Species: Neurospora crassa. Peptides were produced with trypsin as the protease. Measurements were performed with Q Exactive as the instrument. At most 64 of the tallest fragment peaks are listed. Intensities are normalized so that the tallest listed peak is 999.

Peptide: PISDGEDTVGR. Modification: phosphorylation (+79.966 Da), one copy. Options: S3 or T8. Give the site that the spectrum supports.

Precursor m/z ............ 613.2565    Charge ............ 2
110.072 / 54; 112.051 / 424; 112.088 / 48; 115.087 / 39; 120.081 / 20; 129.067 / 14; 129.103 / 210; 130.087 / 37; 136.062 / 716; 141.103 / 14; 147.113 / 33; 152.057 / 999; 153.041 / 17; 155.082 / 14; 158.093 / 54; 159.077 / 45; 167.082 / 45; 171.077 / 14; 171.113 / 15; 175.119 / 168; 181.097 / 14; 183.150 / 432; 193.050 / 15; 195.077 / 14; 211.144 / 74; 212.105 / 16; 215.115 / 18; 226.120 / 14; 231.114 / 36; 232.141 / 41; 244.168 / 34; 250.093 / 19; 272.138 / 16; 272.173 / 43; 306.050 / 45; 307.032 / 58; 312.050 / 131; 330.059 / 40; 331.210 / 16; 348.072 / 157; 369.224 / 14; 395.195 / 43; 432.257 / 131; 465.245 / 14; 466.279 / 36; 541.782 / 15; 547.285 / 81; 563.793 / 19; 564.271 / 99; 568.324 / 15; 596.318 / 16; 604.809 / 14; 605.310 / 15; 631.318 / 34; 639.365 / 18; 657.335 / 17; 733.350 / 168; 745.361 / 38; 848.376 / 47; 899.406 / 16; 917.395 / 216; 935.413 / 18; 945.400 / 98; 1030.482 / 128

Take y_4 at 432.257, y_5 at 547.285 and y_7 at 733.350: this evidence fits S3 and not T8. S3 carries the modification: PIS[Phospho]DGEDTVGR.

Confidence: 0.99
Fragment ions: imm. R-NH3 112.088, y_1-NH3 158.093, y_1 175.119, a_2 183.150, b_2 211.144, y_2-NH3 215.115, y_2 232.141, y_3 331.210, b_4-H3PO4 395.195, y_4 432.257, y_5 547.285, p-H3PO4++ 564.271, y_7 733.350, y_8 848.376, y_9-H3PO4 917.395, y_10-H3PO4 1030.482